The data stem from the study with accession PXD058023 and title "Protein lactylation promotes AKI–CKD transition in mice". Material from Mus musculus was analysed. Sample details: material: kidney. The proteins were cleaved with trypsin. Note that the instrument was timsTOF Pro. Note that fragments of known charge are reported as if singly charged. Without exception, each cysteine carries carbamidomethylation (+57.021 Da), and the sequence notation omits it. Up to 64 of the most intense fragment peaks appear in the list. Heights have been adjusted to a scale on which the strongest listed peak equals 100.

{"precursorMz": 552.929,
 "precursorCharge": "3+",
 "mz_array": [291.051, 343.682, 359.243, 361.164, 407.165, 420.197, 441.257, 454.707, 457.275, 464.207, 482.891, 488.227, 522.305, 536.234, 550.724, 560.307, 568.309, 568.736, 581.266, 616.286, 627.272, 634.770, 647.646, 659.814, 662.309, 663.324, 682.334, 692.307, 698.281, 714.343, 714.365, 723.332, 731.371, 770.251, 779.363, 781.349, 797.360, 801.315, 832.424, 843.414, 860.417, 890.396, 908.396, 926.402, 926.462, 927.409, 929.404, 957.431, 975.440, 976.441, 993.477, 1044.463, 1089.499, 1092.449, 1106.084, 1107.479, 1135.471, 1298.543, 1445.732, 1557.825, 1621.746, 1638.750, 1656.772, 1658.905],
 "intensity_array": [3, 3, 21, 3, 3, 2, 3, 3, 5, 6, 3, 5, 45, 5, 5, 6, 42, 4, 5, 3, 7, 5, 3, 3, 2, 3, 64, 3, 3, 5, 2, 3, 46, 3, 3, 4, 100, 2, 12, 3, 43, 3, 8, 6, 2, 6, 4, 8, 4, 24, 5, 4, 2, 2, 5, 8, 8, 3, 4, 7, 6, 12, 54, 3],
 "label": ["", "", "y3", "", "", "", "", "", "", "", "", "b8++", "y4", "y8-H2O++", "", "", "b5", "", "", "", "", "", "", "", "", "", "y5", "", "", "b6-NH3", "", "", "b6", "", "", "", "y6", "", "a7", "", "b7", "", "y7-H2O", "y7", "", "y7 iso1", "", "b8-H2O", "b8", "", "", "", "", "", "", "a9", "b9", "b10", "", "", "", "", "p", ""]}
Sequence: KPVDQYEDCYLAR, 99%
Elemental formula: C72H109N19O24S; Monoisotopic mass: 1655.7614 Da; Explained intensity: 72%; Bond coverage: 6 of 12; Species: Mus musculus; Residues the ladder does not order: K1-Q5, L11-R13